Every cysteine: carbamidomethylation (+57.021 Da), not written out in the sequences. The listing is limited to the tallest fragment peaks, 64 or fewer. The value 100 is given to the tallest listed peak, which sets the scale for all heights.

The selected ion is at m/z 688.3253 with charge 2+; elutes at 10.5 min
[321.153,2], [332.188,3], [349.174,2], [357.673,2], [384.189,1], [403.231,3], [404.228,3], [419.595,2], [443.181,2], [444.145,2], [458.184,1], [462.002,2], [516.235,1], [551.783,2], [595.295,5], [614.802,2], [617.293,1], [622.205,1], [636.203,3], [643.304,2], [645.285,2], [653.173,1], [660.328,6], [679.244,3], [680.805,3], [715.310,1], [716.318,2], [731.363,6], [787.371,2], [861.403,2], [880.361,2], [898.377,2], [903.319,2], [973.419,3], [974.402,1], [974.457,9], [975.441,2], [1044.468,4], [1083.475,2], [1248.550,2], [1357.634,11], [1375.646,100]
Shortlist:
- ADSKNEAQEAGQK (confident, 99%)
Mods: none; Molecular formula: C54H90N18O24; Calculated monoisotopic mass: 1374.6375 Da; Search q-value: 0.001; Protein: ATP synthase subunit b (atpF, A5FL32); Taxon: Flavobacterium johnsoniae; Termini: one end was not made by the enzyme
Ions assigned:
[321.153,2] [n/a], [332.188,3] [y3], [349.174,2] [n/a], [357.673,2] [y7-17^2+], [384.189,1] [b4-18], [403.231,3] [y4], [404.228,3] [n/a], [419.595,2] [n/a], [443.181,2] [n/a], [444.145,2] [n/a], [458.184,1] [n/a], [462.002,2] [n/a], [516.235,1] [b5], [551.783,2] [y10^2+], [595.295,5] [y11^2+], [614.802,2] [n/a], [617.293,1] [n/a], [622.205,1] [n/a], [636.203,3] [n/a], [643.304,2] [y6-17], [645.285,2] [b6], [653.173,1] [n/a], [660.328,6] [y6], [679.244,3] [n/a], [680.805,3] [n/a], [715.310,1] [n/a], [716.318,2] [b7], [731.363,6] [y7], [787.371,2] [n/a], [861.403,2] [n/a], [880.361,2] [n/a], [898.377,2] [n/a], [903.319,2] [n/a], [973.419,3] [b9], [974.402,1] [n/a], [974.457,9] [y9], [975.441,2] [n/a], [1044.468,4] [b10], [1083.475,2] [b11-18], [1248.550,2] [n/a], [1357.634,11] [n/a], [1375.646,100] [precursor]

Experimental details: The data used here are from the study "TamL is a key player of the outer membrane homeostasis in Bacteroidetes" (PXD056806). Organism of origin: Flavobacterium johnsoniae. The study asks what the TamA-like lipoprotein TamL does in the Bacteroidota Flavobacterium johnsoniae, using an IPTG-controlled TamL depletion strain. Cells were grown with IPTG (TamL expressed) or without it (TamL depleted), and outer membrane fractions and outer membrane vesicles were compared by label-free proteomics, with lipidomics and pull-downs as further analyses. Experimental condition: medium: CYE medium. Enzymatic digestion was performed using trypsin. Instrument for these spectra: timsTOF Pro.